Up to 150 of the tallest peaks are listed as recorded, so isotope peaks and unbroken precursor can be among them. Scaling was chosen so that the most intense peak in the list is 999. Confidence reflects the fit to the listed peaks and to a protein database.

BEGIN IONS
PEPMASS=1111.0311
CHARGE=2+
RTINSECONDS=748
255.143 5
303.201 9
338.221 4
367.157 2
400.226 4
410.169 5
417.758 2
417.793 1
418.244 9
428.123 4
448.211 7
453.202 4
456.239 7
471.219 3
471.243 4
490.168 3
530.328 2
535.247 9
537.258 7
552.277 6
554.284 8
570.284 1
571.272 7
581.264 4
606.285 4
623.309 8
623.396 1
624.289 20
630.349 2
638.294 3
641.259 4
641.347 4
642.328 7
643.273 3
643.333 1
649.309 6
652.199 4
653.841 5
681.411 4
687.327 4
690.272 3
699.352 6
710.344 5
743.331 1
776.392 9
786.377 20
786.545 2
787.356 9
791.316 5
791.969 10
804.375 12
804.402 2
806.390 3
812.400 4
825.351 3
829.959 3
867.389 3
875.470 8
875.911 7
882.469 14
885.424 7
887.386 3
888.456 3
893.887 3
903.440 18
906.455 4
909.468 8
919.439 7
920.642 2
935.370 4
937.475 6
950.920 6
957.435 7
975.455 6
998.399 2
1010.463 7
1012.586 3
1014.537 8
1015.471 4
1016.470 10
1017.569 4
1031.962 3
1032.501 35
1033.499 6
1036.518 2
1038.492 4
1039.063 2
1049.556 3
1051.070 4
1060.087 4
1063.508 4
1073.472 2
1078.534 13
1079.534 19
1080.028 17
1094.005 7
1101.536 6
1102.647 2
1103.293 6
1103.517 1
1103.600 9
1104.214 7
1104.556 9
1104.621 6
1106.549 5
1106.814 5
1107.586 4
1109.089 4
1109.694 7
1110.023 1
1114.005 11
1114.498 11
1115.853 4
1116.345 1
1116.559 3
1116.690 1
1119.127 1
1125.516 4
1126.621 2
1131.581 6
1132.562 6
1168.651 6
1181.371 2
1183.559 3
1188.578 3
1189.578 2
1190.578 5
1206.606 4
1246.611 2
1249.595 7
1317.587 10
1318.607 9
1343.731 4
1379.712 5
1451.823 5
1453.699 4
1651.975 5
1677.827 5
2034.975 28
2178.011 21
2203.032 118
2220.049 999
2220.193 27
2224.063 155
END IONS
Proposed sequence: QGPTSVAYVEVNNNSMLNVGK
Assignment confidence: 0.60
Explained peaks:
- 255.143: a3
- 303.201: y3
- 367.157: b4-NH3
- 400.226: y4-NH3
- 453.202: b5-H2O
- 471.219: b5
- 530.328: y5
- 537.258: y10-NH3++
- 552.277: b6-H2O
- 570.284: b6
- 623.309: b7-H2O
- 624.289: b7-NH3
- 776.392: a8
- 786.377: b8-H2O
- 787.356: b8-NH3
- 804.375: b8
- 903.440: b9
- 1015.471: b10-NH3
- 1032.501: b10
- 1033.499: b10 isotope
- 1038.492: y20-NH3++
- 1131.581: b11

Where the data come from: The proteins underwent trypsin digestion. Fragmentation: CID; instrument: timsTOF Pro.